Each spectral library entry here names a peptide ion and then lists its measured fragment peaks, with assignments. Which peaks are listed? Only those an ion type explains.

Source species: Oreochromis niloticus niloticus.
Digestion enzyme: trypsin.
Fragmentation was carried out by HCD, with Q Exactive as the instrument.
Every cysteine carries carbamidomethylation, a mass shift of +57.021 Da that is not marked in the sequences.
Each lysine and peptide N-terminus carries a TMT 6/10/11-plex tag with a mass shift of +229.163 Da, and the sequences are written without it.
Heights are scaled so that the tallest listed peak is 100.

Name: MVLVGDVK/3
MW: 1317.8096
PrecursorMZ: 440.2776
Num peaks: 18
157.098 3 int. VG
173.056 4 int. GD
230.170 41 cleaved tag
272.125 5 int. VGD
333.216 6 a1
361.211 32 b1
376.276 100 y1
432.285 10 a2
460.280 71 b2
475.345 30 y2
545.370 7 a3
573.365 69 b3
590.373 7 y3
629.382 3 y4-H2O
647.395 26 y4
672.432 6 b4
729.453 3 b5
844.482 10 b6
Estimated confidence: near certain

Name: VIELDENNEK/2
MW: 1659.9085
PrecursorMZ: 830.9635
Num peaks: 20
230.171 100 cleaved tag
301.244 28 a1
329.239 53 b1
376.277 32 y1
414.329 4 a2
442.324 19 b2
505.320 8 y2
571.367 26 b3
619.364 6 y3
684.452 8 b4
799.478 20 b5
821.956 7 prec-H2O++
822.452 13 prec-NH3++
862.449 15 y5
928.516 5 b6
977.474 12 y6
1090.555 10 y7
1219.605 10 y8
1285.657 7 b9
1332.688 16 y9
Estimated confidence: near certain

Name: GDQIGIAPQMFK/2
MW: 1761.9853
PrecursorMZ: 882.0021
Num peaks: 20
101.072 8 immonium Q
120.081 10 immonium F
226.119 17 int. PQ
230.171 100 cleaved tag
287.192 10 b1
376.276 54 y1
402.220 64 b2
502.283 13 a3
523.346 27 y2
530.279 44 b3
615.368 15 a4
643.363 30 b4
654.386 17 y3
700.384 42 b5
785.474 20 a6
813.468 41 b6
873.493 9 prec-NH3++
879.497 65 y5
950.536 32 y6
1120.640 19 y8
Estimated confidence: near certain

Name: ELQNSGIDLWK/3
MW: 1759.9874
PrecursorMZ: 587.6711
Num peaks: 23
101.071 11 immonium Q
143.118 9 int. GI-CO
159.092 44 immonium W
171.113 8 int. GI
201.123 17 int. ID-CO
229.118 7 int. ID
230.170 72 cleaved tag
273.167 9 y2-NH3++
286.139 5 int. GID
331.218 6 a1
359.213 18 b1
376.276 100 y1
444.302 6 a2
472.296 24 b2
562.354 62 y2
600.355 33 b3
675.439 12 y3
714.397 17 b4
790.467 22 y4
801.429 10 b5
841.427 8 b6-NH3
858.452 31 b6
1086.563 17 b8
Estimated confidence: near certain

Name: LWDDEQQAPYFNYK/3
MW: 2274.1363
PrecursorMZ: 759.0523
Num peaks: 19
101.071 38 immonium Q
102.055 27 immonium E
120.081 48 immonium F
136.076 37 immonium Y
230.170 100 cleaved tag
343.254 25 b1
376.275 67 y1
529.334 16 b2
539.339 30 y2
644.360 33 b3
653.381 36 y3
800.450 29 y4
888.429 32 b5
963.517 10 y5
1016.487 24 b6
1043.530 9 y6-NH3
1060.566 42 y6
1144.545 15 b7
1215.581 9 b8
Estimated confidence: near certain